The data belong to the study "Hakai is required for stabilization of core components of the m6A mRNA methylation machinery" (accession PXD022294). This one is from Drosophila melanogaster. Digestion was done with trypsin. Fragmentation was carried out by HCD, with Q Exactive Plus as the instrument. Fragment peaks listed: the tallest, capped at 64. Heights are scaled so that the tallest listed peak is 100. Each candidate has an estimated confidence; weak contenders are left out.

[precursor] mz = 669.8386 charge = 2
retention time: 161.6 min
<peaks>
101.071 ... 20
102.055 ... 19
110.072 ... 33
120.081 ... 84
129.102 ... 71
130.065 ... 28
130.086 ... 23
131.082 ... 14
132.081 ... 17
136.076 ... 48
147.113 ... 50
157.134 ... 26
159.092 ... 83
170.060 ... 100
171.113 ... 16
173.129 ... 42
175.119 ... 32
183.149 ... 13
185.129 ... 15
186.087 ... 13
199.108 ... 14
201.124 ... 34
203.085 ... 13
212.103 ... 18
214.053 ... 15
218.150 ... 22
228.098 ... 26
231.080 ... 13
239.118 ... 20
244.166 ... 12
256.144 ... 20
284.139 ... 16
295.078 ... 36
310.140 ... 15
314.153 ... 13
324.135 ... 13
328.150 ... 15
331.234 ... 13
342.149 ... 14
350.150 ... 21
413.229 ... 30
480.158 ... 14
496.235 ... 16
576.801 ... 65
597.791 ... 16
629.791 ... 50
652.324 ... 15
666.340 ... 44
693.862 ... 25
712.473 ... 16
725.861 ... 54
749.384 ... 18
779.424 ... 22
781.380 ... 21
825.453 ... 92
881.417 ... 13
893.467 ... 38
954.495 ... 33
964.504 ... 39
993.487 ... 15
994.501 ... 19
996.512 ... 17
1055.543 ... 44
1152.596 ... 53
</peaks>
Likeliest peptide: WPTEPSYFLAK
Probability correct: 0.99
Modified residues: none; Theoretical neutral mass: 1337.6656 Da; Precursor error: -2.2 ppm; From protein: FERM, ARHGEF and pleckstrin domain-containing protein 1 (Cdep, Q2M1E6); Species: Drosophila melanogaster; Measured neutral mass: 1337.663 Da
Fragment ions: Imm-E 102.055; Imm-F 120.081; y1-18 129.102; y1-17 130.086; Imm-Y 136.076; y1 147.113; Imm-W 159.092; y2-17 201.124; y2 218.150; a2 256.144; b2 284.139; int. PTE-18 310.140; int. PTE 328.150; y3 331.234; y7^2 413.229; y10^2 576.801; y7 825.453; y8 954.495; y9 1055.543; y10 1152.596